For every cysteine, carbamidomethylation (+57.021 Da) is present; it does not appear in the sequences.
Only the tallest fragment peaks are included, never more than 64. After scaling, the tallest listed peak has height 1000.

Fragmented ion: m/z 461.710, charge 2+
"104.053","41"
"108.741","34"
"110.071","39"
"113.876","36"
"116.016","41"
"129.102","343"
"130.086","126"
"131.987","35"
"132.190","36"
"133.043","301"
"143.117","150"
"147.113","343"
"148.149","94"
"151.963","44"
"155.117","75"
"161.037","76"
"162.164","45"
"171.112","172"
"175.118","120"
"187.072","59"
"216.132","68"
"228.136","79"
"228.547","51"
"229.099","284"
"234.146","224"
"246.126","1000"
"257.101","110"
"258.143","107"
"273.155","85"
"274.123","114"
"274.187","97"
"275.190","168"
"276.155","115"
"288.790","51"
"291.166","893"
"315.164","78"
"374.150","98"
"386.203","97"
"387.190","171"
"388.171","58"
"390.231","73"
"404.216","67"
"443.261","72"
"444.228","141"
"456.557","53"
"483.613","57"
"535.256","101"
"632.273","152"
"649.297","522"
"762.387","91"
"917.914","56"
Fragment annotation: imm(M) = 104.05, y(1)-H2O = 129.10, y(1)-NH3 = 130.09, a(1) = 133.04, y(1) = 147.11, int. LN = 228.14, a(2) = 246.13, y(2)-H2O = 258.14, b(2) = 274.12, y(2) = 276.16, int. NMQ = 374.15, y(3)-H2O = 386.20, y(3)-NH3 = 387.19, b(3) = 388.17, y(3) = 404.22, y(4) = 535.26, y(5)-NH3 = 632.27, y(5) = 649.30, y(6) = 762.39
Leading candidate: CLNMQEK
Chance of being right: 99%
Intensity explained: 52%
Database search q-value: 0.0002
Neutral mass: 921.405 Da
Stretches of unproven order: none

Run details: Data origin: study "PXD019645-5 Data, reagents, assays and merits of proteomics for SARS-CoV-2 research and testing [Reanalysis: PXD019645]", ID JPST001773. enzyme=trypsin. Source instrument: Orbitrap Fusion Lumos.